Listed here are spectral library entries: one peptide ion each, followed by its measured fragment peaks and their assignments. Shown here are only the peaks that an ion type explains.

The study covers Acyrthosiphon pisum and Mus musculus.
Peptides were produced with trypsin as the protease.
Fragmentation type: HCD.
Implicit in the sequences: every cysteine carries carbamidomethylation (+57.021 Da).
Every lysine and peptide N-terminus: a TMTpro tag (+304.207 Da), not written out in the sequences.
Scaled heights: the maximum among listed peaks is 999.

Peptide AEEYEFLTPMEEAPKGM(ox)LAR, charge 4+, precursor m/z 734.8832
120.081 999 Imm-F
136.076 547 Imm-Y
175.119 179 y_1
201.106 83 int(PM-CO)
215.139 81 int(LT)
229.101 47 int(PM)
293.113 51 int(EY)
305.215 88 cleaved tag
348.257 51 a_1
376.251 72 b_1
505.295 107 b_2
514.831 89 y_7-CH4SO(2+)
546.830 85 y_7(2+)
550.349 49 y_8-CH4SO(2+)
582.347 54 y_8(2+)
606.340 48 a_3
614.870 50 y_9-CH4SO(2+)
634.337 537 b_3
646.870 67 y_9(2+)
679.392 96 y_10-CH4SO(2+)
711.392 106 y_10(2+)
744.913 93 y_11-CH4SO(2+)
776.911 129 y_11(2+)
793.438 572 y_12-CH4SO(2+)
797.400 346 b_4
825.438 402 y_12(2+)
843.963 135 y_13-CH4SO(2+)
875.961 97 y_13(2+)
898.445 71 a_5
926.443 936 b_5
1028.655 63 y_7-CH4SO
1045.517 48 a_6
1073.512 329 b_6
1186.598 60 b_7
P(correct): 99%

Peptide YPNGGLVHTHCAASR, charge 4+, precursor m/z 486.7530
110.071 465 Imm-H
136.076 187 Imm-Y
158.092 30 y_1-NH3
172.072 25 int(NG)
175.119 102 y_1
209.140 29 int(VH-CO)
211.119 29 int(HT-CO)
212.103 101 int(PN)
221.103 27 int(HT-H2O)
228.134 45 int(GGL)
229.093 47 int(NGG)
237.135 92 int(VH)
239.114 108 int(HT)
262.151 30 y_2
269.125 25 int(PNG)
305.215 223 cleaved tag
333.188 69 y_3
351.161 47 y_6(2+)
401.685 42 y_7(2+)
404.225 111 y_4
440.283 279 a_1
461.209 164 y_8-H2O(2+)
468.278 999 b_1
470.214 177 y_8(2+)
510.743 32 y_9-H2O(2+)
519.748 65 y_9(2+)
564.256 228 y_5
576.291 26 y_10(2+)
604.798 29 y_11(2+)
633.312 68 y_12(2+)
681.822 50 y_13-NH3(2+)
690.333 34 y_13(2+)
701.315 312 y_6
776.390 110 b_5-NH3
784.352 37 y_7-H2O
793.416 37 b_5
802.362 387 y_7
889.474 42 b_6-NH3
921.411 41 y_8-H2O
939.421 227 y_8
1038.490 49 y_9
P(correct): 99%